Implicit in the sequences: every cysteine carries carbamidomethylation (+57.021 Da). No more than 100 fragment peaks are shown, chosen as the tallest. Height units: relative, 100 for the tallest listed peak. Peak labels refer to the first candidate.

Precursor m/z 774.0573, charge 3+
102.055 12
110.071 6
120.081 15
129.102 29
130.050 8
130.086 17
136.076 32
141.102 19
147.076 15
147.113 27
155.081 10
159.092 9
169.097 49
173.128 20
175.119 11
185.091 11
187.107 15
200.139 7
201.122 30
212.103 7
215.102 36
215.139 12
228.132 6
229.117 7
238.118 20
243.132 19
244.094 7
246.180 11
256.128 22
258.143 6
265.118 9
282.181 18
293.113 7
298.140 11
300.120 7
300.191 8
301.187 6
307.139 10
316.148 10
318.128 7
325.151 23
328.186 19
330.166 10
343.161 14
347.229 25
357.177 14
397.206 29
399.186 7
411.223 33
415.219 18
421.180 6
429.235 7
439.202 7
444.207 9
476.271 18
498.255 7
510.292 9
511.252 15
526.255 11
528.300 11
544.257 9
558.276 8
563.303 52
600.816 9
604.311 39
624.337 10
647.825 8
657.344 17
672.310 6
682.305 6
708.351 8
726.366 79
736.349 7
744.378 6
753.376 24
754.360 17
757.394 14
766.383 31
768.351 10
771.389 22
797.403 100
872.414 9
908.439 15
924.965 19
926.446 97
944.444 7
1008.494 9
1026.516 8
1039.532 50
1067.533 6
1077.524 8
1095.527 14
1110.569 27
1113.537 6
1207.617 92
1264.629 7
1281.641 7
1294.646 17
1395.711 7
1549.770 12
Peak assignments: 797.403 (y7); 926.446 (y8); 1207.617 (y11); 726.366 (y6); 563.303 (y5); 1039.532 (y9); 169.097 (internal-PA); 604.311 (y11++); 215.102 (b2); 411.223 (internal-PALE); 136.076 (imm(Y)); 766.383 (y15-H2O++); 201.122 (internal-IS); 129.102 (y1-H2O); 397.206 (b4-H2O); 1110.569 (y10); 147.113 (y1); 347.229 (y3); 753.376 (b7-H2O); 771.389 (b7); 256.128 (internal-PGT); 238.118 (internal-PGT-H2O); 173.128 (internal-IS-CO); 141.102 (internal-PA-CO); 243.132 (internal-LE); 328.186 (b3); 476.271 (y4); 282.181 (internal-PAL); 415.219 (b4); 130.086 (y1-NH3); 1294.646 (y12); 754.360 (b7-NH3); 657.344 (b6); 908.439 (b9-NH3); 511.252 (internal-PGTSPA); 187.107 (a2); 1095.527 (b11-H2O); 343.161 (internal-PGTS); 357.177 (internal-LEN); 215.139 (internal-LE-CO); 102.055 (imm(E)); 1549.770 (y15); 185.091 (internal-SP); 298.140 (internal-DIS-H2O); 528.300 (b5); 246.180 (y2); 330.166 (internal-SLE); 316.148 (internal-DIS); 155.081 (internal-PG); 510.292 (b5-H2O); 444.207 (internal-SLEN); 1008.494 (b10-H2O); 708.351 (y6-H2O); 1026.516 (b10); 300.191 (a3); 647.825 (y12++); 429.235 (internal-DISL); 300.120 (internal-SET-H2O); 212.103 (internal-NP); 1281.641 (b13); 229.117 (internal-DI); 318.128 (internal-SET); 244.094 (internal-EN); 1395.711 (y13); 1113.537 (b11)
Proposed peptide: VDISLENPGTSPALEAYSETVK
Chance of being right: 99%
Elemental formula: C101H162N24O38 | Calculated monoisotopic mass: 2319.1482 Da | Intensity explained: 82% | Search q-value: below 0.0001 | From protein: Integrin alpha-2 (Itga2, Q62469) | Protein positions: 755-776 | Observed mass: 2319.150 Da

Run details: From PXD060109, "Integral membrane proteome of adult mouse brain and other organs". Source species: Mus musculus. Conditions of this sample: genotype: wild type; material: spleen; extract: integral membrane fraction (carbonate-extracted); time: adult. Proteins were subjected to digestion with trypsin.